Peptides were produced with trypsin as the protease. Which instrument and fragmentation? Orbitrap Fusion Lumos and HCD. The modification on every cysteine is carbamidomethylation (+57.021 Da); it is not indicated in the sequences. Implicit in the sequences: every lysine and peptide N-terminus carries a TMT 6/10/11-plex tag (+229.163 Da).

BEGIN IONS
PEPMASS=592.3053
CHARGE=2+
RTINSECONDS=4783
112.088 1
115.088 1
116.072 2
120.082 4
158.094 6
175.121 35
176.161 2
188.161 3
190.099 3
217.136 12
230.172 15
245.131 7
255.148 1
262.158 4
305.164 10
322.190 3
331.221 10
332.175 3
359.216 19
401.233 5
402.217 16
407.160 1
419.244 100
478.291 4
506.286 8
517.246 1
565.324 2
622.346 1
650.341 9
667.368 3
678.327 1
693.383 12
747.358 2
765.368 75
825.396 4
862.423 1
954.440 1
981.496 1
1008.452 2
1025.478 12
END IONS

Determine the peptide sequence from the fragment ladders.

The precursor at m/z 592.3053 with charge 2+ has a neutral mass of 1182.596 Da.

From a start of water plus a proton (19.018), the y ions read from the C-terminal end:
y1 175.121: +156.103 = R
y2 322.190: +147.069 = F
y3 419.244: +97.054 = P
y? 678.327: +259.083 = maybe C(+57.02) + V, or M + Q; order not shown
y? 825.396: +147.069 = F
Gap from the last y ion to MH+: 358.21 = E with the terminal +229.16

b series, N-terminal residue first, counted from a proton (1.007):
b1 359.216: +358.209 = E with the terminal +229.16
b2 506.286: +147.070 = F
b4 650.341: +144.055 = maybe G + S; order not shown
b5 765.368: +115.027 = D
b6 862.423: +97.055 = P
From: last b ion; to: whole peptide (MH+ - H2O); difference: 303.17 = maybe F + R; order not shown

Together the steps give EF(144.055 Da)DPFR, with each open stretch written as its mass.

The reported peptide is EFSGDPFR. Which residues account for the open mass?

SG weighs 144.053, for the gap of 144.055.
Calculated mass 1182.587 Da; observed 1182.596 Da.

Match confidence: confident
Fragment matches: {"175.121": "y1", "322.190": "y2", "419.244": "y3", "678.327": "y6", "825.396": "y7", "359.216": "b1", "506.286": "b2", "650.341": "b4", "765.368": "b5", "862.423": "b6", "158.094": "y1-NH3", "305.164": "y2-NH3", "401.233": "y3-H2O", "402.217": "y3-NH3", "517.246": "y4-NH3", "747.358": "b5-H2O", "331.221": "a1", "478.291": "a2", "565.324": "a3", "622.346": "a4", "217.136": "internal PF-CO", "245.131": "internal PF", "407.160": "internal FSGD", "112.088": "R-NH3 immonium", "120.082": "F immonium", "230.172": "tag ion"}